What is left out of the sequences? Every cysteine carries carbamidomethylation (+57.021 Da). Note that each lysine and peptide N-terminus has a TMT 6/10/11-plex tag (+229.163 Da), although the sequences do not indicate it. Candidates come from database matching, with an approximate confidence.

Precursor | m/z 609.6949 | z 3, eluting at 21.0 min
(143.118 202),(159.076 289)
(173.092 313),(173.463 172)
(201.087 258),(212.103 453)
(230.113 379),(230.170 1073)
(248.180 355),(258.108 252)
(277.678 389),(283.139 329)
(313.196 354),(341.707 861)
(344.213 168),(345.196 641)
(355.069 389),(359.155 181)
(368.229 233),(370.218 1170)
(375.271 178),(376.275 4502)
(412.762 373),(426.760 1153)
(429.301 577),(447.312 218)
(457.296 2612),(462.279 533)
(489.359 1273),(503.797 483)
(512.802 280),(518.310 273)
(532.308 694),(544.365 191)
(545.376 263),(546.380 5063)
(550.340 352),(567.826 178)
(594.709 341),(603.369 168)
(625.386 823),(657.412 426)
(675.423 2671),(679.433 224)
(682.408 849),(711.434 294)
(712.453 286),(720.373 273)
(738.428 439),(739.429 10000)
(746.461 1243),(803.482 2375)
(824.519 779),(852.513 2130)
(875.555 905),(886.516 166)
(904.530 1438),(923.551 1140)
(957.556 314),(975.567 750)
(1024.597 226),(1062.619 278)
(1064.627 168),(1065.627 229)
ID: GGIPAGGIATGAEGIK, probability 0.99
Formula: C75[13C]8H141N19[15N]2O24
Theoretical neutral mass: 1826.0667 Da
Matched intensity: 77%
Bond coverage: 13 of 15
Protein's organism: Chaetomium thermophilum
Precursor neutral mass: 1826.063 Da
Residues the ladder does not order: G1-G2, P4-A5
Explained peaks:
159.08 → int(TG)
173.09 → int(AT)
201.09 → int(AE)
212.10 → int(ATG-H2O)
230.11 → int(ATG)
230.17 → cleaved tag
258.11 → int(GAE)
283.14 → int(PAGG)
344.21 → b2
359.16 → int(TGAE)
376.28 → y1
429.30 → a3
457.30 → b3
489.36 → y2
546.38 → y3
625.39 → b5
657.41 → y4-H2O
675.42 → y4
682.41 → b6
711.43 → a7
739.43 → b7
746.46 → y5
803.48 → y6
824.52 → a8
852.51 → b8
886.52 → y7-H2O
904.53 → y7
923.55 → b9
957.56 → y8-H2O
975.57 → y8
1024.60 → b10

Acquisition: In terms of species, the sample is from Thermochaetoides thermophila. Sample details: strain: CGMCC 3.17990; material: mycelium; medium: CCM medium; time: 3 days growth; temperature: 30, 50 and 55 °C mixed in one TMT set; fraction: 8. The peptides come from proteins digested with trypsin. Instrument and fragmentation method: Q Exactive Plus, HCD.